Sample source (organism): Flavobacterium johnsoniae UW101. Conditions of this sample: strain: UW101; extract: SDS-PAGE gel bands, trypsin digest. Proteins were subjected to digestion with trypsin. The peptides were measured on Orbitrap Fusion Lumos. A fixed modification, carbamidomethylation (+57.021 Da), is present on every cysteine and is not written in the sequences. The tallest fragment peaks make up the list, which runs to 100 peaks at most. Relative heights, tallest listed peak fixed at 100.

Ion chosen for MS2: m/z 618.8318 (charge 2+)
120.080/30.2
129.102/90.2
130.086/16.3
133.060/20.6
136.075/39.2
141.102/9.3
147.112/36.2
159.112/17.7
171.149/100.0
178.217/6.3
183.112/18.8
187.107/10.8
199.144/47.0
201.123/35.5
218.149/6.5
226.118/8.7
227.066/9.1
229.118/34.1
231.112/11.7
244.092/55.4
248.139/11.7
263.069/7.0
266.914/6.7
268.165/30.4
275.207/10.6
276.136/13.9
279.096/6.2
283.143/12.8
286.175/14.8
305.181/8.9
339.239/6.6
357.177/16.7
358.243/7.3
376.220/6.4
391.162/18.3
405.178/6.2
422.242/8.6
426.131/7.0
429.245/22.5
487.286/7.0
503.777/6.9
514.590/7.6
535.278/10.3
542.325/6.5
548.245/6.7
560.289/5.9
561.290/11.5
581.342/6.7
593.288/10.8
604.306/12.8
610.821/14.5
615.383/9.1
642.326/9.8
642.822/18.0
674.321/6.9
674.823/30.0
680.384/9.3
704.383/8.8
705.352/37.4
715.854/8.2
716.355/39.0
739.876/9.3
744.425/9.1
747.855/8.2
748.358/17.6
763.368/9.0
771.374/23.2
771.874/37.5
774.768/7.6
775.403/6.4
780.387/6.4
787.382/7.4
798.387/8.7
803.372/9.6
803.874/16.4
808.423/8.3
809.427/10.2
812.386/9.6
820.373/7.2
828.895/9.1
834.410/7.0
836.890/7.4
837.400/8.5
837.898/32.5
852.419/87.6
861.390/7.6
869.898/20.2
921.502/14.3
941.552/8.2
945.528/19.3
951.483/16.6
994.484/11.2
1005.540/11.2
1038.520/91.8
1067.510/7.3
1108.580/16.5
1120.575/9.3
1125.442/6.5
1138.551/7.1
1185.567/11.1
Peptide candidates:
1. VVSVFTNNASAK: 99%
Mods: none
Share of listed intensity explained: 39%
Bonds covered: 9 of 11
Taxon: Flavobacterium johnsoniae
Neutral mass: 1235.649 Da
Order taken from the database: none
Marked peaks: 147.112 is y1, 218.149 is y2, 305.181 is y3, 376.220 is y4, 604.306 is y6, 705.352 is y7, 852.419 is y8, 951.483 is y9, 1038.520 is y10, 199.144 is b2, 286.175 is b3, 129.102 is y1-H2O, 130.086 is y1-NH3, 201.123 is y2-NH3, 834.410 is y8-H2O, 560.289 is y11-H2O++, 268.165 is b3-H2O, 171.149 is a2, 120.080 is imm F
Probably co-isolated: IDQFYDM(+15.99)IEKEM(+15.99)KK, charge 3, m/z 617.29; its peaks: 229.118 is b2, 275.207 is y2, 357.177 is b3, 422.242 is y3, 808.423 is y6, 921.502 is y7